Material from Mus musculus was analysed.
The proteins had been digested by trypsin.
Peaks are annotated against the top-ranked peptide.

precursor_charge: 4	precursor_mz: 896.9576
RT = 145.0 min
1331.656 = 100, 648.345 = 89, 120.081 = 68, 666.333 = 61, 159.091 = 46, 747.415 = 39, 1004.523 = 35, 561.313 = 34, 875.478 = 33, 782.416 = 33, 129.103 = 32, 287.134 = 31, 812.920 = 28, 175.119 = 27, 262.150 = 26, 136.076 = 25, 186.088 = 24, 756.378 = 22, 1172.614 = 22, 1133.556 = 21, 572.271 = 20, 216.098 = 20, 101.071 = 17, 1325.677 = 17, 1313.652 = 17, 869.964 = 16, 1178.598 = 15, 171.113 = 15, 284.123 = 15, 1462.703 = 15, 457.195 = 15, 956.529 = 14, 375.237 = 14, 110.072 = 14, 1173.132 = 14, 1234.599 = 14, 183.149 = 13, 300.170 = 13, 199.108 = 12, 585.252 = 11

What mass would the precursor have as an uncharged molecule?
In daltons, 3583.801, from (m/z − 1.00728) × 4.

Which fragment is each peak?
1331.656 y11, 648.345 y5, 120.081 b3-H2O(2+), 666.333 y11(2+), 159.091 W immonium, 747.415 y6, 1004.523 y8, 561.313 y4, 875.478 y7, 782.416 b8, 287.134 internal TGQ, 812.920 b15(2+), 175.119 y1, 262.150 y2, 186.088 internal GQ, 756.378 b14(2+), 1133.556 y9, 572.271 b6, 101.071 Q immonium, 1325.677 b13, 1313.652 y11-H2O, 1178.598 b12, 171.113 internal GL, 284.123 internal PEG, 1462.703 y12, 457.195 internal PTEE, 375.237 y3, 1234.599 y10, 300.170 internal WL, 199.108 internal PT, 585.252 internal PTEEQ

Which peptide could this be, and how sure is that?
AKGGEEPLPEGLFWLLVTGQMPTEEQVSWLSR, 99%

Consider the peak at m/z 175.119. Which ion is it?
The peak at m/z 175.119 is y1: the last residue (R), charge 1+.

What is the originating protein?
Citrate synthase, mitochondrial (Cs, Q9CZU6), residues 108 to 139.

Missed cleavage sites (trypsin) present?
It contains 1, located after K2.

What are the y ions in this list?
y1, y2, y3, y4, y5, y6, y7, y8, y9, y10, y11 and y12.